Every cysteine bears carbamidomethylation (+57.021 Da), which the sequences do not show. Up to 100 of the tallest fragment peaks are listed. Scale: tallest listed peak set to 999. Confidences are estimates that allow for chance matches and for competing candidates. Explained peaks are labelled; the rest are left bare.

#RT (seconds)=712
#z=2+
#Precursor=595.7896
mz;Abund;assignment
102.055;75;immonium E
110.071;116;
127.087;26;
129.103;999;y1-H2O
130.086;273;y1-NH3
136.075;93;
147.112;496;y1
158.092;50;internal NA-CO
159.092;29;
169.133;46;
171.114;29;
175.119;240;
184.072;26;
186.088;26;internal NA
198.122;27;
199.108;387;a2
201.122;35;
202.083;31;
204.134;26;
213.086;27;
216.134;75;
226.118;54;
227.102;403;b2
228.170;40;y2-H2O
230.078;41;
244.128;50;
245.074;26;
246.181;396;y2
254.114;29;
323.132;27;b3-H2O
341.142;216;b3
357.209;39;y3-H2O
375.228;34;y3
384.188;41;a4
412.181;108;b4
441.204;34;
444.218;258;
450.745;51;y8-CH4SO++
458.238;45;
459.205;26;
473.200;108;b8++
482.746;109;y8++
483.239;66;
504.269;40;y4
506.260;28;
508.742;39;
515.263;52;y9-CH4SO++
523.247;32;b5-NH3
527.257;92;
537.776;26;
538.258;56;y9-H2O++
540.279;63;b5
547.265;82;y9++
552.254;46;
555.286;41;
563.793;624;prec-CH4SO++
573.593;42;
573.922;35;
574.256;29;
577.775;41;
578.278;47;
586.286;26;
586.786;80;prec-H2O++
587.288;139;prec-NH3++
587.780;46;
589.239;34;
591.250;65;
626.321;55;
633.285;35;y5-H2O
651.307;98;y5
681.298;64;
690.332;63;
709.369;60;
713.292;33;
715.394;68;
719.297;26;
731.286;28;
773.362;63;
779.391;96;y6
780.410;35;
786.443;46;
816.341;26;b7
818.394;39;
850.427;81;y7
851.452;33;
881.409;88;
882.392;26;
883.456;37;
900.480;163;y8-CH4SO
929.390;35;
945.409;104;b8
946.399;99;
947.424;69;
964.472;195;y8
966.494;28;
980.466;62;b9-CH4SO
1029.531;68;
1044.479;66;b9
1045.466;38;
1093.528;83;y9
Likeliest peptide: PENAKM[+15.9949]EEVK
P(correct): 99%
Competing matches: none
Theoretical neutral mass: 1189.5649 Da | Mass error: -0.2 ppm | Neutral mass: 1189.565 Da

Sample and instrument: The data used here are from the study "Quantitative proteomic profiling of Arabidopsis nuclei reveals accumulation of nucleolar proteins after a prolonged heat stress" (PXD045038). Taxonomy: Arabidopsis thaliana. The sample: strain: Col-0; material: seedling nuclei; time: 15-day-old seedlings; medium: MS medium with 1% sucrose; extract: nuclear protein extract. Peptides were produced with trypsin as the protease. The instrument used was Q Exactive Plus.